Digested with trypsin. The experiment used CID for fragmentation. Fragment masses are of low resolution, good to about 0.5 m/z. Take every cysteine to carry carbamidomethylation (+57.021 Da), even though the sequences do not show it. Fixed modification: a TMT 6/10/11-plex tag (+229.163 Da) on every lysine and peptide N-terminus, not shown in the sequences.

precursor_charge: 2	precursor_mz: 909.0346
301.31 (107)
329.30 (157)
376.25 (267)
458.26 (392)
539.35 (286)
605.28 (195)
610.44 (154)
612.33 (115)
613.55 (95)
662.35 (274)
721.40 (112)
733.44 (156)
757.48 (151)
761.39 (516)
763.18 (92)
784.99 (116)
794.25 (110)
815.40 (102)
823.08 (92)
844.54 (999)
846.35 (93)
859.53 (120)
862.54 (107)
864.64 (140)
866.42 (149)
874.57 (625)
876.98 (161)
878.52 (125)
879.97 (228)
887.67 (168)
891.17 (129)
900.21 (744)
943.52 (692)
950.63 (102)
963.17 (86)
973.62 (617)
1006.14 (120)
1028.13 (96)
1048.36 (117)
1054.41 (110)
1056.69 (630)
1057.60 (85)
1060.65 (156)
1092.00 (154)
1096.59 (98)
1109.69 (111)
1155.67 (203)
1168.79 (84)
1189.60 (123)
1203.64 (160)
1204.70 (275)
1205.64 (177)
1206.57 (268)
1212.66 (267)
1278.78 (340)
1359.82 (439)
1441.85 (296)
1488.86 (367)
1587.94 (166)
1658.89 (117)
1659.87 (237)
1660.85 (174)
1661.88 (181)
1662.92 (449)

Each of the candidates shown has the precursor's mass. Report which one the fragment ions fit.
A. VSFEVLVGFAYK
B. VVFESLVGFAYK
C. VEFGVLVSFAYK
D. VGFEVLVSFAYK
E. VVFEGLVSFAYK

C, i.e. VEFGVLVSFAYK. b and y ions matched: 9 for A, 9 for B, 21 for C, 17 for D and 15 for E.

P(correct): 0.99
Annotation:
| m/z | ion |
|---|---|
| 376.25 | y1 |
| 539.35 | y2 |
| 610.44 | y3 |
| 757.48 | y4 |
| 844.54 | y5 |
| 943.52 | y6 |
| 1056.69 | y7 |
| 1155.67 | y8 |
| 1212.66 | y9 |
| 1359.82 | y10 |
| 1488.86 | y11 |
| 329.30 | b1 |
| 458.26 | b2 |
| 605.28 | b3 |
| 662.35 | b4 |
| 761.39 | b5 |
| 874.57 | b6 |
| 973.62 | b7 |
| 1060.65 | b8 |
| 1278.78 | b10 |
| 1441.85 | b11 |
| 1189.60 | b9-H2O |
| 301.31 | a1 |
| 733.44 | a5 |
| 900.21 | prec-H2O^2+ |
| 1057.60 | y7 M+1 |